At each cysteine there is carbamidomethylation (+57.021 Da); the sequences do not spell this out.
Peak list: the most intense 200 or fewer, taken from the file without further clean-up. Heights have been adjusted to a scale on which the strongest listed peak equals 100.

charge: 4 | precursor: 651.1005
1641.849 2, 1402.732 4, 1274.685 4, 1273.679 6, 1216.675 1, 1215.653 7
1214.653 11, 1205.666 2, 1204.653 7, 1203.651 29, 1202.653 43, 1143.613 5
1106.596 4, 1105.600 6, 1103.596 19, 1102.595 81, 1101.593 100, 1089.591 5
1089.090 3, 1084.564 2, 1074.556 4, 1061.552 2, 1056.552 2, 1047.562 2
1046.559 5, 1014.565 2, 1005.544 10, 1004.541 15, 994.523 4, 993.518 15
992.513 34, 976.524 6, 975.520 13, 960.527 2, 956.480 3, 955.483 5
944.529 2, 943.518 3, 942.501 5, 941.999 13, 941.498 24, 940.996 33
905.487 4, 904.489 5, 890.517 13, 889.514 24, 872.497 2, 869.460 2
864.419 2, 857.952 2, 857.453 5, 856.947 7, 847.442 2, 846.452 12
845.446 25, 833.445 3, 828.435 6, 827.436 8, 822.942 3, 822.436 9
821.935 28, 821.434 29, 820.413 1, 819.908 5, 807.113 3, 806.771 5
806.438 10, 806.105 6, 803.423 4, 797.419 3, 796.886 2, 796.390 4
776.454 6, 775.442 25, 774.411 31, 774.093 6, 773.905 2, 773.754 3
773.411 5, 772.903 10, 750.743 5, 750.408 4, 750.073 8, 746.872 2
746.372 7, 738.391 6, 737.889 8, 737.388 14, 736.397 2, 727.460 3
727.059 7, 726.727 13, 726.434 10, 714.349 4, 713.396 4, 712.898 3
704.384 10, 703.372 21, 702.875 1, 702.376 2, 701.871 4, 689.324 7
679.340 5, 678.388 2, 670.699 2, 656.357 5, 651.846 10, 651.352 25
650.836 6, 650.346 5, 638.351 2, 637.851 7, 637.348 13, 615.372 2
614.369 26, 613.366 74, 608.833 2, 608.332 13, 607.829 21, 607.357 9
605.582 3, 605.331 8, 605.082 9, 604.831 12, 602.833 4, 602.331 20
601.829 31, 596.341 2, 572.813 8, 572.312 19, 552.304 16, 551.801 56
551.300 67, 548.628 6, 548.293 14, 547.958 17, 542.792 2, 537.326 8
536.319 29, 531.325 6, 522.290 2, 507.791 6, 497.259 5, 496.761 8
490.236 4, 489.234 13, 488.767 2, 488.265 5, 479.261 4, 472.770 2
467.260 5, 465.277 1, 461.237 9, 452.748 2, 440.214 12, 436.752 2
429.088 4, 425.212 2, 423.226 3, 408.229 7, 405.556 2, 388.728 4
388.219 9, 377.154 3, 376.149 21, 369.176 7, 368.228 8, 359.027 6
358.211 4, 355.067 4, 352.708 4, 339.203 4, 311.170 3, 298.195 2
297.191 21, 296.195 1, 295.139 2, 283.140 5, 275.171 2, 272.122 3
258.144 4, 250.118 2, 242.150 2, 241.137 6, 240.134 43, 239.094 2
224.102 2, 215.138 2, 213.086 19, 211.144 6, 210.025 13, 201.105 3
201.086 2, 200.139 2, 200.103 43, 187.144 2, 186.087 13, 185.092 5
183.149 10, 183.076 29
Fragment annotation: [(531.325, "y4"), (703.372, "y6"), (774.411, "y7"), (845.446, "y8"), (423.226, "y8^2"), (992.513, "y9"), (496.761, "y9^2"), (1105.600, "y10"), (1202.653, "y11"), (601.829, "y11^2"), (1273.679, "y12"), (637.348, "y12^2"), (1402.732, "y13"), (701.871, "y13^2"), (737.388, "y14^2"), (772.903, "y15^2"), (1641.849, "y16"), (821.434, "y16^2"), (547.958, "y16^3"), (856.947, "y17^2"), (940.996, "y19^2"), (1089.090, "y22^2"), (750.073, "y23^3"), (806.105, "y25^3"), (604.831, "y25^4"), (186.087, "b2"), (283.140, "b3"), (425.212, "b5"), (960.527, "b11"), (258.144, "y2-H2O"), (827.436, "y8-H2O"), (200.103, "int AAG"), (240.134, "int APA"), (272.122, "int AAE"), (297.191, "int PAK"), (311.170, "int APAA"), (358.211, "int PIF"), (368.228, "int APAK"), (369.176, "int PAAE"), (440.214, "int PAAEA"), (479.261, "int PAAPAA"), (536.319, "int PAAPAK"), (201.105, "int AAG 13C"), (241.137, "int APA 13C"), (298.195, "int PAK 13C"), (497.259, "y9^2 13C"), (537.326, "int PAAPAK 13C"), (548.293, "y16^3 13C"), (548.628, "y16^3 13C2"), (602.331, "y11^2 13C"), (602.833, "y11^2 13C2"), (605.082, "y25^4 13C"), (605.331, "y25^4 13C2"), (605.582, "y25^4 13C3"), (637.851, "y12^2 13C"), (638.351, "y12^2 13C2"), (702.376, "y13^2 13C"), (702.875, "y13^2 13C2"), (737.889, "y14^2 13C"), (738.391, "y14^2 13C2"), (750.408, "y23^3 13C"), (750.743, "y23^3 13C2"), (773.411, "y15^2 13C"), (806.438, "y25^3 13C"), (806.771, "y25^3 13C2"), (807.113, "y25^3 13C3"), (821.935, "y16^2 13C"), (822.436, "y16^2 13C2"), (822.942, "y16^2 13C3"), (828.435, "y8-H2O 13C"), (846.452, "y8 13C"), (857.453, "y17^2 13C"), (857.952, "y17^2 13C2"), (941.498, "y19^2 13C"), (941.999, "y19^2 13C2"), (942.501, "y19^2 13C3"), (993.518, "y9 13C"), (994.523, "y9 13C2"), (1089.591, "y22^2 13C"), (1106.596, "y10 13C"), (1203.651, "y11 13C"), (1204.653, "y11 13C2"), (1205.666, "y11 13C3"), (1274.685, "y12 13C")]
Proposed peptide: NAPAAPAKPAAPAAEAPIFAAGDRVEK [very strong, 99%]
Calculated monoisotopic mass: 2600.3711 Da | Precursor mass error: +0.7 ppm | Matched intensity: 46% | Backbone bonds with an ion: 18 of 26 | Source protein: Dihydrolipoyllysine-residue succinyltransferase component of 2-oxoglutarate dehydrogenase complex (sucB, Q9I3D2) | Residues: 154-180 | Taxon: Pseudomonas aeruginosa

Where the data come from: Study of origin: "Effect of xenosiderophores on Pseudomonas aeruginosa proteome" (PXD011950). Organism(s): Pseudomonas aeruginosa PAO1. Recorded for this sample: strain: PAO1; material: cell lysate; medium: iron-starvation medium. Cleavage enzyme: trypsin. Spectra were acquired on Q Exactive.